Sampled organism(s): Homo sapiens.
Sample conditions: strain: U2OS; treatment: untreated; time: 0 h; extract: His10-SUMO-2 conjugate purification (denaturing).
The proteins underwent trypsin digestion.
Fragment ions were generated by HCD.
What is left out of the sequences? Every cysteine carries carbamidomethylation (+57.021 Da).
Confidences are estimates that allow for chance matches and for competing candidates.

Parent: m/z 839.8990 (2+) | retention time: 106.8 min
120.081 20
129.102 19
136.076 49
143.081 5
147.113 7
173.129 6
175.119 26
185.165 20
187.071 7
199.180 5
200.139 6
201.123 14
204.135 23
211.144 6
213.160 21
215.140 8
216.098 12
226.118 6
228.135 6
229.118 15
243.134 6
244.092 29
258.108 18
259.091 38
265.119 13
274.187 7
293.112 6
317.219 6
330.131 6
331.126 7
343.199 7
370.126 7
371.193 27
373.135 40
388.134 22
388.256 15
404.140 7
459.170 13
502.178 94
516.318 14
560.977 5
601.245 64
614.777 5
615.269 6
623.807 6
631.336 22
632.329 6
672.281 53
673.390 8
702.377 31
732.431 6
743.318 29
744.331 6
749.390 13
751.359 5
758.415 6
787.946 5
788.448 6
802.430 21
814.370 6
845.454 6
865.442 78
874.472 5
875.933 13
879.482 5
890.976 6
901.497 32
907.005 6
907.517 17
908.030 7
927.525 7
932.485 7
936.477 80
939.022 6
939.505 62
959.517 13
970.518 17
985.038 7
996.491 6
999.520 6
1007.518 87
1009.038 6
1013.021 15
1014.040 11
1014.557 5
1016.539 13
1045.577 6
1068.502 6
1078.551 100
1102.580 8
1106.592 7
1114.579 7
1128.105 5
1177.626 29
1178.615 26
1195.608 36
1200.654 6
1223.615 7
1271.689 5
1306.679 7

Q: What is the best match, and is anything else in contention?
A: [+43.0058]-AEEEVAAAYADELVR (99%)

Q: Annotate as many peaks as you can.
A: 175.119 y1, 274.187 y2, 516.318 y4, 631.336 y5, 702.377 y6, 865.442 y7, 936.477 y8, 1007.518 y9, 1078.551 y10, 1177.626 y11, 1306.679 y12, 244.092 b2, 373.135 b3, 502.178 b4, 601.245 b5, 672.281 b6, 743.318 b7, 216.098 a2, 143.081 int AA, 185.165 int LV-CO, 187.071 int AD, 201.123 int EV-CO, 213.160 int LV, 215.140 int EL-CO, 229.118 int EV, 243.134 int EL, 259.091 int EE, 370.126 int EEE-H2O, 371.193 int EVAA, 388.134 int EEE, 136.076 immonium Y